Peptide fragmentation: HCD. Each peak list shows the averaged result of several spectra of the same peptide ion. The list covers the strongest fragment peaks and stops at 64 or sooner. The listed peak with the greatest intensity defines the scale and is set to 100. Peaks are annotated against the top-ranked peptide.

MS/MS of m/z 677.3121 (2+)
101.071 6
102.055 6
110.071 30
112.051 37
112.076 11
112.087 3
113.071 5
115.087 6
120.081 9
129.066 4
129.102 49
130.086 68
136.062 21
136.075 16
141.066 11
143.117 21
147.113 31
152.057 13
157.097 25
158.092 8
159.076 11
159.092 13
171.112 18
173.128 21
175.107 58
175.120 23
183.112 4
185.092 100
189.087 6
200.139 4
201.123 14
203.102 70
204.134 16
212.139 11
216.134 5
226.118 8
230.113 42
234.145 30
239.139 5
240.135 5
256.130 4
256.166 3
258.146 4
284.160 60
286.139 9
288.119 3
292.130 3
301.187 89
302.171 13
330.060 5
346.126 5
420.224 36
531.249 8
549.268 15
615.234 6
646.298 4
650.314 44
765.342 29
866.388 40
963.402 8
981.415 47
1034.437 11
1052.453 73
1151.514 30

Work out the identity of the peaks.
102.055 [imm(E)], 129.102 [y1-H2O], 130.086 [y1-NH3], 143.117 [internal VA-CO], 147.113 [y1], 159.092 [imm(W)], 171.112 [internal VA], 173.128 [internal TV-CO], 175.107 [a2], 183.112 [internal TV-H2O], 185.092 [b2-H2O], 201.123 [internal TV], 203.102 [b2], 216.134 [y2-H2O], 234.145 [y2], 284.160 [b3-H2O], 286.139 [internal VAD], 288.119 [internal ADT], 302.171 [b3], 346.126 [internal N[+0.9840]TE], 420.224 [y3], 531.249 [y4-H2O], 549.268 [y4], 650.314 [y5], 765.342 [y6], 866.388 [y7], 963.402 [y8-H2O], 981.415 [y8], 1034.437 [y9-H2O], 1052.453 [y9], 1151.514 [y10]

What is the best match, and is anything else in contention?
TTVADTN[+0.9840]TEWSK
Certainty: 99%